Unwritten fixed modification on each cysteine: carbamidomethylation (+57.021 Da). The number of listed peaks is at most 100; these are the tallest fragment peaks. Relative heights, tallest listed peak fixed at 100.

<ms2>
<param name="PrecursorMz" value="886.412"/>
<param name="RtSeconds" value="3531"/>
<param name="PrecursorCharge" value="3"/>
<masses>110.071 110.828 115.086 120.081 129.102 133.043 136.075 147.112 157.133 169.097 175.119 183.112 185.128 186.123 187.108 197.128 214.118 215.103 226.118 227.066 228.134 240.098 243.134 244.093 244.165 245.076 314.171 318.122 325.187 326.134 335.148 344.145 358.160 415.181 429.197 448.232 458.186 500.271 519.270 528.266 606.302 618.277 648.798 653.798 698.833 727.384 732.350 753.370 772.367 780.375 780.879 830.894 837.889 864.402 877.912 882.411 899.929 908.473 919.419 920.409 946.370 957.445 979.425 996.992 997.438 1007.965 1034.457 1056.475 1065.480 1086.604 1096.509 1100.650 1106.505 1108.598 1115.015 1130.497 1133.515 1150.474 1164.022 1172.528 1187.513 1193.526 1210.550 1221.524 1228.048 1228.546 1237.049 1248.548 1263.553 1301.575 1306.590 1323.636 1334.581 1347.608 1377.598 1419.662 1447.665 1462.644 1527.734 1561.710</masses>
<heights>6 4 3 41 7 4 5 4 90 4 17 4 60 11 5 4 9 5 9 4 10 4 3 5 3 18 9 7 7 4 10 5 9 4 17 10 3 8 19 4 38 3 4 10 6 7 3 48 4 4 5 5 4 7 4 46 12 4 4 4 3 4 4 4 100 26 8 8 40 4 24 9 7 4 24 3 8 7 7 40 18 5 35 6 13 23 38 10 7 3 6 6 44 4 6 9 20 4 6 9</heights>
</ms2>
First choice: ALEDVDTDRDGFINVDEFSALCR
Match probability: 99%
Calculated monoisotopic mass: 2656.2075 Da; Bond coverage: 20 of 22; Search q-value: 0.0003; From protein: (rape) hypothetical protein (DARMORV10_C08P18480.1, A0A816U473); Organism: Brassica napus; Order not fixed by the main ion series: A1-L2, R9-D10
Marked peaks: 175.119 y1, 335.148 y2, 448.232 y3, 519.270 y4, 606.302 y5, 753.370 y6, 882.411 y7, 997.438 y8, 1096.509 y9, 1210.550 y10, 1323.636 y11, 1527.734 y13, 899.929 y15++, 957.445 y16++, 1007.965 y17++, 1065.480 y18++, 1115.015 y19++, 1172.528 y20++, 1237.049 y21++, 185.128 b2, 314.171 b3, 429.197 b4, 528.266 b5, 1130.497 b10, 1187.513 b11, 1334.581 b12, 1447.665 b13, 1561.710 b14, 830.894 b15++, 318.122 y2-NH3, 864.402 y7-H2O, 979.425 y8-H2O, 1193.526 y10-NH3, 1056.475 y18-H2O++, 1106.505 y19-NH3++, 1164.022 y20-NH3++, 1228.048 y21-H2O++, 1228.546 y21-NH3++, 157.133 a2, 500.271 a5, 1306.590 a12, 186.123 int(NV-CO), 187.108 int(DV-CO), 214.118 int(NV), 215.103 int(DV), 227.066 int(ED-H2O), 228.134 int(IN), 243.134 int(LE), 245.076 int(ED), 326.134 int(EDV-H2O), 344.145 int(EDV), 358.160 int(LED), 458.186 int(NVDE), 120.081 imm F, 133.043 imm C(cam)

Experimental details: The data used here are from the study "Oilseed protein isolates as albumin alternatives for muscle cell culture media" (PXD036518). Alkaline extraction (pH 12.5), acid precipitation (pH 4.5), resolubilization at pH 7.2, 3 kDa ultrafiltration; DTT/IAA, S-trap trypsin digestion; nanoLC C18 100-min gradient, Orbitrap Exploris 480 DDA. Sample details: organism: Brassica napus; material: rapeseed protein isolate; extract: alkaline extraction, acid precipitation, soluble at pH 7.2, ultrafiltration 3 kDa. The proteins were cleaved with trypsin. The spectra come from Orbitrap Exploris 480, and fragmentation was by HCD.